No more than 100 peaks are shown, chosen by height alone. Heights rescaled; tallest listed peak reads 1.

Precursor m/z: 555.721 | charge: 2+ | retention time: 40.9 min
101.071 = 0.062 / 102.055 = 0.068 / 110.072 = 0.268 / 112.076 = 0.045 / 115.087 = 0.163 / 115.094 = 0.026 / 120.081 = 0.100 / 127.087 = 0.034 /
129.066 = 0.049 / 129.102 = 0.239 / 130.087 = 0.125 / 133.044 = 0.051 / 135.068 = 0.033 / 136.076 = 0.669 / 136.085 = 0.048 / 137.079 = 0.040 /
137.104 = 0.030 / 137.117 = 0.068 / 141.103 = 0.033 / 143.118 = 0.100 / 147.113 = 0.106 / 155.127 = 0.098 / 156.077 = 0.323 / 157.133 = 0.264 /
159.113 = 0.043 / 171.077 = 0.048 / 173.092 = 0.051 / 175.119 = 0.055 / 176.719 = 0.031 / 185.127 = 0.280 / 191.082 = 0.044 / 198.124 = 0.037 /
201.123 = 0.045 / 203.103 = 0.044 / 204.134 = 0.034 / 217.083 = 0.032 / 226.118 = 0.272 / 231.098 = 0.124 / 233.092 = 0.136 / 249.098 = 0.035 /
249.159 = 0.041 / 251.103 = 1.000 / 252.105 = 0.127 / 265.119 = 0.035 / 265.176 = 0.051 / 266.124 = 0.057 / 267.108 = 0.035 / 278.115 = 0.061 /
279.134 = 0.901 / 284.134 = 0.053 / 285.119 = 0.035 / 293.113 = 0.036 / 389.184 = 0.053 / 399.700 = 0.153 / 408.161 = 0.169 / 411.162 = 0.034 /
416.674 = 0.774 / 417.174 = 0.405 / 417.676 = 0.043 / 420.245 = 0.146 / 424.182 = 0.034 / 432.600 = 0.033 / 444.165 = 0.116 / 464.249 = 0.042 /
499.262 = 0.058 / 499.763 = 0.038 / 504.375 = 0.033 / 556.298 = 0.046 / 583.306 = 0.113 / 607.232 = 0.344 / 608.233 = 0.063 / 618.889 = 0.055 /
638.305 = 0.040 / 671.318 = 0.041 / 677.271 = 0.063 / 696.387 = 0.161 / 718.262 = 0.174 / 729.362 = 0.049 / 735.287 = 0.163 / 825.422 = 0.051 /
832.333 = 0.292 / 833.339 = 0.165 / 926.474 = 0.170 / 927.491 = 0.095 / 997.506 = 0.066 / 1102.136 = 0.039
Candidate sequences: {"DYPQYC[Carbamidomethyl]QH": "99%"}
Chemical formula: C48H63N13O16S | Intensity explained: 52% | Organism: Homo sapiens | Precursor neutral mass: 1109.427 Da
Marked peaks: 156.08 y1, 284.13 y2, 444.17 y3, 607.23 y4, 735.29 y5, 832.33 y6, 416.67 y6++, 266.12 y2-H2O, 267.11 y2-NH3, 718.26 y5-NH3, 408.16 y6-NH3++, 251.10 a2, 198.12 PQ-CO internal, 226.12 PQ internal, 389.18 YPQ internal, 677.27 PQYC[Carbamidomethyl]Q internal, 101.07 Imm-Q, 110.07 Imm-H, 133.04 Imm-C(cam), 136.08 Imm-Y, 137.08 Imm-Y iso1, 252.11 a2 iso1, 417.17 y6++ iso1, 417.68 y6++ iso2, 608.23 y4 iso1, 833.34 y6 iso1

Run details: In terms of species, the sample is from Homo sapiens. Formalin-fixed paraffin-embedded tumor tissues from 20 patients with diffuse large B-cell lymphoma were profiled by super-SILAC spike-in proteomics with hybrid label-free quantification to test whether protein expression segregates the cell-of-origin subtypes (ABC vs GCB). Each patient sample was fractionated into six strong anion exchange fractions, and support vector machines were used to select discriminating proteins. The sample: material: formalin-fixed paraffin-embedded tumor tissue; clinical group: diffuse large B-cell lymphoma; mixed: patient tumor and super-SILAC cell line standard; extract: tryptic peptides, strong anion exchange fractionation. Ion dissociation was performed by HCD.